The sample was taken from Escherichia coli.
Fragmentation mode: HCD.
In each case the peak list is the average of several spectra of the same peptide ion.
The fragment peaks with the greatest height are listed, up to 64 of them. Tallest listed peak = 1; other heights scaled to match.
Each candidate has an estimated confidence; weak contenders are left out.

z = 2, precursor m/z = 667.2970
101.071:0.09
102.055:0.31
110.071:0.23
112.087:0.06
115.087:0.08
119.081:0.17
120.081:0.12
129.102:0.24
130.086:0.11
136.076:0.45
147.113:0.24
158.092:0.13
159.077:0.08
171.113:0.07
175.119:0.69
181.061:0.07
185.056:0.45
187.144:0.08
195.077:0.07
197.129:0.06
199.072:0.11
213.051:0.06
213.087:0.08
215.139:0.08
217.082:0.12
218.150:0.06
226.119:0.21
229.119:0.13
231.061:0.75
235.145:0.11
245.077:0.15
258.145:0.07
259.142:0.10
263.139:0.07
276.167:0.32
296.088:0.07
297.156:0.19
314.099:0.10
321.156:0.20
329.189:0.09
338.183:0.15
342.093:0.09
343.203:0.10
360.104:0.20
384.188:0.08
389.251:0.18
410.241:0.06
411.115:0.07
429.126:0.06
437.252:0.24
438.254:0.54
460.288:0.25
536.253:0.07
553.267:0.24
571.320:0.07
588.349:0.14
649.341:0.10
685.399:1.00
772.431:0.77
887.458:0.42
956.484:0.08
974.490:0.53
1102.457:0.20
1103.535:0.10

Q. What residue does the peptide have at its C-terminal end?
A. R, arginine.

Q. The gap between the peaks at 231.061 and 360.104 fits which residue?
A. Taking the difference yields 129.043, in agreement with glutamate (E), residue mass 129.043.

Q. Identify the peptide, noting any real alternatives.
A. DDESDSPQAITR
ID confidence: firm
Also possible: none found

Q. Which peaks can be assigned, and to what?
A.
685.399 → y6
772.431 → y7
231.061 → b2
175.119 → y1
974.490 → y9
887.458 → y8
276.167 → y2
102.055 → immonium E
460.288 → y4
226.119 → internal-PQ
360.104 → b3
297.156 → internal-PQA
389.251 → y3
245.077 → internal-DE
588.349 → y5
158.092 → y1-NH3
217.082 → internal-ES
199.072 → internal-ES-H2O
259.142 → y2-NH3
343.203 → y6++
1103.535 → y10
101.071 → immonium Q
342.093 → b3-H2O
384.188 → internal-SPQA
956.484 → y9-H2O
215.139 → internal-IT
187.144 → internal-IT-CO
571.320 → y5-NH3
112.087 → immonium R-NH3
410.241 → internal-PQAI
197.129 → internal-IT-H2O
213.051 → b2-H2O
429.126 → b4-H2O

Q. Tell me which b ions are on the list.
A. b2 and b3.

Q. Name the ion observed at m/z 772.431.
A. The signal at m/z 772.431 corresponds to y7, namely the last 7 residues (SPQAITR), charge 1+.

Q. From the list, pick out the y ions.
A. y1, y2, y3, y4, y5, y6, y7, y8, y9 and y10.